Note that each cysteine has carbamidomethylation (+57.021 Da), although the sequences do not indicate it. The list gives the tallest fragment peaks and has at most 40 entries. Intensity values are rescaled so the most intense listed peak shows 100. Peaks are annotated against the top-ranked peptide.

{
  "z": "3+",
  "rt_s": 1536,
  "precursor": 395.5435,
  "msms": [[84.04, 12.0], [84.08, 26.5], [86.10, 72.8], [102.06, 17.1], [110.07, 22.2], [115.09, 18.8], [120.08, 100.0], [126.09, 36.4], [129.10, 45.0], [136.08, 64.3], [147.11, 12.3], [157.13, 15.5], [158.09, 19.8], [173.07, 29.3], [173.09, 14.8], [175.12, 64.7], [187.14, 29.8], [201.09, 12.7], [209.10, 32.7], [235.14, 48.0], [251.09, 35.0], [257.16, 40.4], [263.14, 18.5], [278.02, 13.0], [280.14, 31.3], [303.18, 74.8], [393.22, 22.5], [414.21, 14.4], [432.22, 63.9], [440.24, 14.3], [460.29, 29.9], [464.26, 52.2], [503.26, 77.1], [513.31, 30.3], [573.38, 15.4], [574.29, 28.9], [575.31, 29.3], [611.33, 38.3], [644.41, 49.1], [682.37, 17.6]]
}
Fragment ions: 84.04 is imm. E-H2O; 86.10 is imm. L/I; 102.06 is imm. E; 110.07 is imm. H; 120.08 is imm. F; 158.09 is y1-NH3+; 173.09 is int AE-CO; 175.12 is y1+; 201.09 is int AE; 209.10 is b2+; 280.14 is b3+; 303.18 is y3+; 393.22 is b4+; 414.21 is y4-H2O+; 432.22 is y4+; 464.26 is b5+; 503.26 is y5+; 574.29 is y6+; 611.33 is b6+; 682.37 is b7+
Possible peptides:
1. AHALAFAAEGAR | 0.99
PTMs: none
Chemical formula: C52H81N17O15
Precursor mass error: -1.0 ppm
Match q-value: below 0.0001
Protein match: Oxidoreductase (FRAAL3794, Q0RJ75)
Residues: 22-33
Neutral mass: 1183.609 Da

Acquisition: Sample source (organism): Frankia alni ACN14a. Sample details: strain: ACN14a. Digestion enzyme: trypsin. Run on Q Exactive.